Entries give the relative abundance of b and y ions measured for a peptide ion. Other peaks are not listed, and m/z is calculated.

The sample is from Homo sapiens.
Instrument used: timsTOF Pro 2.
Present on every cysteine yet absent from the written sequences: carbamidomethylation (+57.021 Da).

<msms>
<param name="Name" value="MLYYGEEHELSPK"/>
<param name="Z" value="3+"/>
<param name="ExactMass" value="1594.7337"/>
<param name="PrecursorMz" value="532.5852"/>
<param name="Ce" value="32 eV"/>
<Mz>594.780 513.249 1188.553 710.383 444.282 676.312 244.166 573.324 1025.490 725.321 408.195 484.738 355.695 331.198 420.217 1351.616 839.426 968.468</Mz>
<ab>100 86 70 64 48 42 42 41 38 37 31 31 25 21 10 9 8 8</ab>
<ann>"y(10)^2+" "y(9)^2+" "y(10)" "y(6)" "y(4)" "y(11)^2+" "y(2)" "y(5)" "y(9)" "b(12)^2+" "b(3)" "y(8)^2+" "y(6)^2+" "y(3)" "y(7)^2+" "y(11)" "y(7)" "y(8)"</ann>
</msms>

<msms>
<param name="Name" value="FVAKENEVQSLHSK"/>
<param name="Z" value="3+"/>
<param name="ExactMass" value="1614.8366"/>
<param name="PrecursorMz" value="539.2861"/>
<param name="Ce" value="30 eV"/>
<Mz>571.320 685.357 1170.575 699.378 798.447 371.204 318.181 484.288 818.404 247.144 1041.532 575.319 649.839 585.791 689.362 917.473</Mz>
<ab>100 84 82 79 78 75 47 31 28 25 25 24 24 15 13 11</ab>
<ann>"y(5)" "y(12)^2+" "y(10)" "y(6)" "y(7)" "y(3)" "b(3)" "y(4)" "b(7)" "b(2)" "y(9)" "b(5)" "y(11)^2+" "y(10)^2+" "b(6)" "b(8)"</ann>
</msms>

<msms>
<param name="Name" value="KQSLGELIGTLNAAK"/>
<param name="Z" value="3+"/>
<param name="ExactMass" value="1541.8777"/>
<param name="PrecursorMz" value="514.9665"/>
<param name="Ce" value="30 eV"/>
<Mz>674.383 643.341 403.230 756.425 787.467 257.161 289.187 514.298 344.193 515.301 617.362 600.353 516.314 457.277 514.293 394.237 1027.578 869.509</Mz>
<ab>100 70 65 47 44 38 30 28 25 24 22 21 20 20 14 9 8 4</ab>
<ann>"y(7)" "b(6)" "y(4)" "b(7)" "y(8)" "b(2)" "y(3)" "b(5)" "b(3)" "y(10)^2+" "y(6)" "y(12)^2+" "y(5)" "b(4)" "b(10)^2+" "y(8)^2+" "b(10)" "b(8)"</ann>
</msms>

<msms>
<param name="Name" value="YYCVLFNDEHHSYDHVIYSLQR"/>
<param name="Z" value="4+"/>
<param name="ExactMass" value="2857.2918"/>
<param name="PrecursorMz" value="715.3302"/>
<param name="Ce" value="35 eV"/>
<Mz>666.357 1006.964 779.441 503.294 487.165 759.378 1080.498</Mz>
<ab>100 80 77 70 58 55 14</ab>
<ann>"y(5)" "y(16)^2+" "y(6)" "y(4)" "b(3)" "y(12)^2+" "y(17)^2+"</ann>
</msms>

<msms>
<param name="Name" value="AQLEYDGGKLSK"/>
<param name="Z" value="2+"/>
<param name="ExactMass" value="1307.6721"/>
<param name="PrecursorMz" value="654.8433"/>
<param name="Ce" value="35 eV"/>
<Mz>996.500 867.457 589.367 962.458 442.230 475.324 704.394 532.345 1109.584</Mz>
<ab>100 89 80 67 56 49 44 18 18</ab>
<ann>"y(9)" "y(8)" "y(6)" "b(9)" "b(4)" "y(4)" "y(7)" "y(5)" "y(10)"</ann>
</msms>

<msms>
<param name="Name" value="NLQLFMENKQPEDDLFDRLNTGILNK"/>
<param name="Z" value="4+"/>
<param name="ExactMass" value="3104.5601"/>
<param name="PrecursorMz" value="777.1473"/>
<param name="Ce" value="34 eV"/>
<Mz>702.404 1180.098 261.156 1115.577 228.134 881.952 1028.621 1039.480 1245.618 469.277 817.431 356.193 930.479 994.508 1118.566 1246.625</Mz>
<ab>100 88 82 60 46 37 35 33 32 28 28 18 15 13 13 13</ab>
<ann>"y(12)^2+" "y(20)^2+" "y(2)" "y(19)^2+" "b(2)" "y(15)^2+" "y(9)" "b(17)^2+" "y(21)^2+" "b(4)" "y(14)^2+" "b(3)" "y(16)^2+" "y(17)^2+" "b(9)" "b(10)"</ann>
</msms>